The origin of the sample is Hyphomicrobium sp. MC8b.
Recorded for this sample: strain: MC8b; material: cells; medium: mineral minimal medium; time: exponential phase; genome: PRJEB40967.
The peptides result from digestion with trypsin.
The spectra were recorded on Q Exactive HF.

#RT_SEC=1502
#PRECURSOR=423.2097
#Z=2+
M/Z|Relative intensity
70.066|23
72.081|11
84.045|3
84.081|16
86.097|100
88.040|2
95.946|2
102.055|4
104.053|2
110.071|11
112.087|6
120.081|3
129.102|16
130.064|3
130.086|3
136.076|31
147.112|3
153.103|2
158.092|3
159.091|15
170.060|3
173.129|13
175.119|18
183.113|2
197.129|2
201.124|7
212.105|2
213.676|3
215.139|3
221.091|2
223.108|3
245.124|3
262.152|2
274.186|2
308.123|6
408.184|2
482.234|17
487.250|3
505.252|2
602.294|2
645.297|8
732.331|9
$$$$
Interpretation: LSYGYSR
How sure: confident, 98%
Next best: none found
Mods: none
Elemental formula: C38H56N10O12
Cleavages seen: 5 of 6
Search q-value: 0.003
From protein: Signal peptidase I (HYPDE_34148, N0BDE6)
Measured neutral mass: 844.405 Da
Residues the ladder does not order: G4-Y5
Assigned peaks:
175.119,y1
262.152,y2
482.234,y4
645.297,y5
732.331,y6
201.124,b2
158.092,y1-17
245.124,y2-17
408.184,y3-17
183.113,b2-18
173.129,a2
221.091,internal-YG
308.123,internal-SYG
86.097,L/I immonium
112.087,R-17 immonium
136.076,Y immonium